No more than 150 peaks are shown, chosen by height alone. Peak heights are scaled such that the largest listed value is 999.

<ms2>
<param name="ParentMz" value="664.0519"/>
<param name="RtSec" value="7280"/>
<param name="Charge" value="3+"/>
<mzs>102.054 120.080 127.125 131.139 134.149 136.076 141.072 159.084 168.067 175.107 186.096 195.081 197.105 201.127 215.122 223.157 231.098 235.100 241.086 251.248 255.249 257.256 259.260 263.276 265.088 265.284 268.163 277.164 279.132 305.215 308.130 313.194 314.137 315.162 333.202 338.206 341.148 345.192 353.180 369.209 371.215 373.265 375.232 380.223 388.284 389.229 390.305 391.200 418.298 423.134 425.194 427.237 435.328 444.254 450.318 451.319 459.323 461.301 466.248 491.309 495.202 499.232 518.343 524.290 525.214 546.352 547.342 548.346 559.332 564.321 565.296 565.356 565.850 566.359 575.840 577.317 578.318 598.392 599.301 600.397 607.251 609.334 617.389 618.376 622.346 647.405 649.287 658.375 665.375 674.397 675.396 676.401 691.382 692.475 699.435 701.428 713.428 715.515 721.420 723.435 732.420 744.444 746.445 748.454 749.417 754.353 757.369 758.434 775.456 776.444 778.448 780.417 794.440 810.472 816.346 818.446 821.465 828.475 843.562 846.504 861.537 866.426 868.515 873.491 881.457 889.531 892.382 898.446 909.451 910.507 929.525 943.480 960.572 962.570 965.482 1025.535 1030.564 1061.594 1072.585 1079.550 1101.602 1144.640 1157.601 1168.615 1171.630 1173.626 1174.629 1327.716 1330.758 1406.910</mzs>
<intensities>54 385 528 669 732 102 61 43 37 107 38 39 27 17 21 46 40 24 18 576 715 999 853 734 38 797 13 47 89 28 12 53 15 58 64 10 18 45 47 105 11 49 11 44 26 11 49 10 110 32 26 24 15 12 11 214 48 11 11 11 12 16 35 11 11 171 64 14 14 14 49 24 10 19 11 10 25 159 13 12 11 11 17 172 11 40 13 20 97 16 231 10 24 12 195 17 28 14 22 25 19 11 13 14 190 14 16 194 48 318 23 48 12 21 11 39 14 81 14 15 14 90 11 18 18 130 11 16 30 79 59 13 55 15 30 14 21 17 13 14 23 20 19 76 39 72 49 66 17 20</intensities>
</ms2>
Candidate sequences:
* [TMTpro]-LQETLATTETFK[TMTpro] - 99%
PTMs: a TMTpro tag on the N-terminus and a TMTpro tag on K12; Chemical formula: C77[13C]14H150N16[15N]4O28; Monoisotopic mass: 1989.1280 Da; Precursor error: +3.0 ppm; Share of listed intensity explained: 35%; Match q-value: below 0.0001; Precursor neutral mass: 1989.134 Da; Order taken from the database: none
Fragment ions: 102.054 imm E, 120.080 imm F, 127.125 reporter, 131.139 reporter, 134.149 reporter, 305.215 intact tag, 390.305 a1, 418.298 b1, 451.319 y1, 546.352 b2, 598.392 y2, 647.405 a3, 658.375 y9²⁺, 675.396 b3, 676.401 b3 M+1, 699.435 y3, 748.454 a4, 758.434 b4-H2O, 776.444 b4, 810.472 y4-H2O, 828.475 y4, 861.537 a5, 889.531 b5, 929.525 y5, 960.572 b6, 1030.564 y6, 1101.602 y7, 1144.640 b8-H2O

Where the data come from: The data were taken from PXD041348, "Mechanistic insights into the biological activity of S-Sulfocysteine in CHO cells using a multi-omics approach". Sample organism: Cricetulus griseus. Digestion was done with trypsin. For these measurements the instrument was timsTOF Pro.